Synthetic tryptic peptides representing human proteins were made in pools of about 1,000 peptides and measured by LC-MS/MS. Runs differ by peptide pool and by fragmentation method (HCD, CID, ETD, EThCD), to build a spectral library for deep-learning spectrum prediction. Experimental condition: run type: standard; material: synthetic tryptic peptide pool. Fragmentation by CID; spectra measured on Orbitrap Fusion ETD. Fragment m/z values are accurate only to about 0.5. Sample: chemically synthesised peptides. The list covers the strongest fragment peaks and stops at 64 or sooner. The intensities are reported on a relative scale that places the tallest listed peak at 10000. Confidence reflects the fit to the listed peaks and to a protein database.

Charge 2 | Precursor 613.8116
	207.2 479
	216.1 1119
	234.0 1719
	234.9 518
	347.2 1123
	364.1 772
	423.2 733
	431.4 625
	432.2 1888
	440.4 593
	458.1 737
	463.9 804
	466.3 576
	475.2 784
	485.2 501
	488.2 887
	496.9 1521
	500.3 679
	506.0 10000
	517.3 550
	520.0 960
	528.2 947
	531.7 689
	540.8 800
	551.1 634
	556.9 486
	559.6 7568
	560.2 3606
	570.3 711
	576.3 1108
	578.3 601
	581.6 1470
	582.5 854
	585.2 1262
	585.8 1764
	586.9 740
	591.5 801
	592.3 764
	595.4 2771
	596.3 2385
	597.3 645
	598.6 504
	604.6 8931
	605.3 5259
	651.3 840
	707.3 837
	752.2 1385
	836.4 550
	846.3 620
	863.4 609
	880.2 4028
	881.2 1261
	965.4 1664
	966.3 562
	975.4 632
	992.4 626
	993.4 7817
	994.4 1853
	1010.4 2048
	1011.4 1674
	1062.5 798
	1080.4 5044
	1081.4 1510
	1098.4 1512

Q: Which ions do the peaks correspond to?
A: 604.6 = p-H2O++ | 993.4 = b8+ | 1080.4 = b9+ | 880.2 = b7+ | 994.4 = b8+ M+1 | 234.0 = y2+ | 965.4 = a8+ | 496.9 = y8++ | 1081.4 = b9+ M+1 | 752.2 = b6+ | 881.2 = b7+ M+1 | 347.2 = y3+ | 216.1 = y2-H2O+ | 576.3 = y5+ | 707.3 = y6+ | 540.8 = b9++ | 1062.5 = b9-H2O+ | 475.2 = y4+ | 364.1 = b3+ | 458.1 = y4-NH3+ | 570.3 = y9++ | 992.4 = y8+ | 846.3 = y7-NH3+ | 863.4 = y7+ | 207.2 = a2+

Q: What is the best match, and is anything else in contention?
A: SFERMTQLSK
How sure: 0.99

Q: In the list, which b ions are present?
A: b3, b6, b7, b8 and b9.

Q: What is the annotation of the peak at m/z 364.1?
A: Ion b3+ is the peak at m/z 364.1: the first 3 residues (SFE), charge 1+.

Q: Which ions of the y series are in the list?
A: y2, y3, y4, y5, y6, y7, y8 and y9.